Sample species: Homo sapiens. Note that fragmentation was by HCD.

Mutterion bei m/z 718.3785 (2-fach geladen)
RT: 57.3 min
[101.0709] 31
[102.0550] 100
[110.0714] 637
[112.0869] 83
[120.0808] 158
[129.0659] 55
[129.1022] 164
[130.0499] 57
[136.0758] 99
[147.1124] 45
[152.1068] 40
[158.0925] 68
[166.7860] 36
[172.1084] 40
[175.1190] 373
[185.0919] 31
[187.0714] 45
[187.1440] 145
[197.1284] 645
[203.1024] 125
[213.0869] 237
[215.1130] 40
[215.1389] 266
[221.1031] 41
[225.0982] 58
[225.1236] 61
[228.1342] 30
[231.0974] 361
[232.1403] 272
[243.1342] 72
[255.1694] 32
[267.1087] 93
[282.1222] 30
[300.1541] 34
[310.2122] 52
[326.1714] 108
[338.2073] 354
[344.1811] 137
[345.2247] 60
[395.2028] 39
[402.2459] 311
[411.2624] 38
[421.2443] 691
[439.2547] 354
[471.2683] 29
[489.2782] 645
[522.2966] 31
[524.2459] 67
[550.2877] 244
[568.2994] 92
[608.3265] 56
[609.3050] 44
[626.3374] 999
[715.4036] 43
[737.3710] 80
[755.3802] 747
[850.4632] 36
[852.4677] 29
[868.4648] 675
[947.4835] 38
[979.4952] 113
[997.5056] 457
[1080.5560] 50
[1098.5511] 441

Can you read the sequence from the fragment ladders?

The uncharged mass of the precursor at m/z 718.3785 (2+) is 1434.742 Da.

Start at 19.018 (water plus a proton) and follow the y series from the C-terminus:
y1 175.1190: +156.1012 = R
y2 232.1403: +57.0213 = G
y3 345.2247: +113.0844 = L/I
y4 402.2459: +57.0212 = G
y5 489.2782: +87.0323 = S
y6 626.3374: +137.0592 = H
y7 755.3802: +129.0428 = E
y8 868.4648: +113.0846 = L/I
y9 997.5056: +129.0408 = E
y10 1098.5511: +101.0455 = T
Step from the last y ion to MH+: 337.20 = an open gap

b series from the N-terminal end, starting value H+ (1.007):
b ion 225.1236: +224.1163 = an open gap
b ion 338.2073: +113.0837 = L/I
b ion 439.2547: +101.0474 = T
b ion 568.2994: +129.0447 = E
b ion 947.4835: +379.1841 = an open gap

Combined: (224.1163 Da)LTELEHSGLGR. These steps give only the mass of each gap. Any L could be I.

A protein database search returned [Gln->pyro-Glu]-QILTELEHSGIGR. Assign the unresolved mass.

[Gln->pyro-Glu]-QI weighs 224.116, for the gap of 224.1163.
Peptide mass: 1434.747 Da (calculated).

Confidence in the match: 99%
Interpreted peaks: 175.1190 is y1+ | 232.1403 is y2+ | 345.2247 is y3+ | 402.2459 is y4+ | 489.2782 is y5+ | 626.3374 is y6+ | 755.3802 is y7+ | 868.4648 is y8+ | 997.5056 is y9+ | 1098.5511 is y10+ | 225.1236 is b2+ | 338.2073 is b3+ | 439.2547 is b4+ | 568.2994 is b5+ | 947.4835 is b8+ | 158.0925 is y1-NH3+ | 215.1130 is y2-NH3+ | 471.2683 is y5-H2O+ | 608.3265 is y6-H2O+ | 609.3050 is y6-NH3+ | 737.3710 is y7-H2O+ | 979.4952 is y9-H2O+ | 421.2443 is b4-H2O+ | 550.2877 is b5-H2O+ | 197.1284 is a2+ | 310.2122 is a3+ | 411.2624 is a4+ | 187.1440 is int(LT-CO) | 203.1024 is int(TE-CO) | 213.0869 is int(TE-H2O) | 215.1389 is int(LT) | 225.0982 is int(HS) | 228.1342 is int(GIG) | 231.0974 is int(TE) | 243.1342 is int(EL) | 267.1087 is int(EH) | 282.1222 is int(HSG) | 326.1714 is int(LTE-H2O) | 344.1811 is int(LTE) | 395.2028 is int(HSGI) | 101.0709 is imm. Q | 102.0550 is imm. E | 110.0714 is imm. H | 112.0869 is imm. R-NH3